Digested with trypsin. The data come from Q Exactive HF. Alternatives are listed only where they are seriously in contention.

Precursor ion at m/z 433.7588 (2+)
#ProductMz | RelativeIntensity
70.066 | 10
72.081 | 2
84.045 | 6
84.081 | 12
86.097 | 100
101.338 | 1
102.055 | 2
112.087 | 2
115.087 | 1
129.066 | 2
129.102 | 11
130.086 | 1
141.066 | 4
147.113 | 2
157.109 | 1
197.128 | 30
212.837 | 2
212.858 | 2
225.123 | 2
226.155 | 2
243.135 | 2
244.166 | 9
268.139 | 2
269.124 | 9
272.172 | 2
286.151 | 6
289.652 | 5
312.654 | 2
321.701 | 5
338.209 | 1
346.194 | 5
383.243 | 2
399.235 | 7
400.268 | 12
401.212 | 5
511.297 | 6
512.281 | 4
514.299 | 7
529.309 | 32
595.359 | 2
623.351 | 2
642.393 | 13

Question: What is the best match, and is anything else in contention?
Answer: (pyro)-QLLERPK (very strong)

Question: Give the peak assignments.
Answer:
70.066: imm(P)
84.045: a1
84.081: imm(K-NH3)
86.097: imm(L/I)
102.055: imm(E)
112.087: imm(R-NH3)
129.102: y1-H2O
130.086: y1-NH3
147.113: y1
197.128: a2
225.123: b2
226.155: y2-H2O
243.135: int(LE)
244.166: y2
268.139: int(ER-H2O)
286.151: int(ER)
321.701: y5^2
338.209: b3
383.243: y3-NH3
399.235: int(LER)
400.268: y3
511.297: y4-H2O
512.281: y4-NH3
529.309: y4
595.359: a5
623.351: b5
642.393: y5

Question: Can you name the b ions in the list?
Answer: b2, b3 and b5.

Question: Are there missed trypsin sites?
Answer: There are none.

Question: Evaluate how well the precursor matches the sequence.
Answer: Compared with the calculated m/z (433.7584), the error amounts to +1.0 ppm.

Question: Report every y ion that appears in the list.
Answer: y1, y2, y3, y4 and y5.